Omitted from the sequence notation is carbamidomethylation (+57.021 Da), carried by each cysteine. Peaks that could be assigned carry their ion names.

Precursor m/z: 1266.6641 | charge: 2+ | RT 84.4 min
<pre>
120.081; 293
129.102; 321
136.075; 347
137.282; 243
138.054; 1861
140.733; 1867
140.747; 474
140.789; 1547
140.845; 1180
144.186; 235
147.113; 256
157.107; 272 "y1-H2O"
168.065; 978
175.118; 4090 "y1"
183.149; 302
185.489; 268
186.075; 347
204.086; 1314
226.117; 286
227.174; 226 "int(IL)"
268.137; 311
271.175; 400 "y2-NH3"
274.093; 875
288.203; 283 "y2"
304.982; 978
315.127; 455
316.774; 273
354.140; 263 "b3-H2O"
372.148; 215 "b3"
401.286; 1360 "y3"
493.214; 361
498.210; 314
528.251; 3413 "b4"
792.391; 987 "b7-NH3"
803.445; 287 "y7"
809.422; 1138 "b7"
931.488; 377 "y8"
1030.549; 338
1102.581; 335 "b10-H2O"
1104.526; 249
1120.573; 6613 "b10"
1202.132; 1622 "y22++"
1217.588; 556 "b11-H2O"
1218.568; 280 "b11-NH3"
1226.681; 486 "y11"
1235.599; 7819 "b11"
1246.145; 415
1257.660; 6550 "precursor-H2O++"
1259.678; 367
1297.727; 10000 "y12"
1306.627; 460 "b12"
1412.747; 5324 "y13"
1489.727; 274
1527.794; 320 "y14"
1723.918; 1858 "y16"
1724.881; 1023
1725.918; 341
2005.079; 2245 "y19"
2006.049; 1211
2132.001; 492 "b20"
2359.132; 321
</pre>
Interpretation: ENQRPLAPVDDAPVVQMAAEILR
ID confidence: 0.99
Calculated mass: 2531.3166 Da
Bonds covered: 13 of 22
From protein: Transforming acidic coiled-coil-containing protein 3 (Tacc3, Q9JJ11)
Observed mass: 2531.314 Da

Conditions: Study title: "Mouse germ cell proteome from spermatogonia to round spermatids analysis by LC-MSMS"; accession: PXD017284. In terms of species, the sample is from Mus musculus. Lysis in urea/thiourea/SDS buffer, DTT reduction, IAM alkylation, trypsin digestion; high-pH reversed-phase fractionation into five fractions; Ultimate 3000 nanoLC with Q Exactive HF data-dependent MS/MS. enzyme=trypsin. Spectra were acquired by HCD fragmentation; the instrument was Q Exactive HF.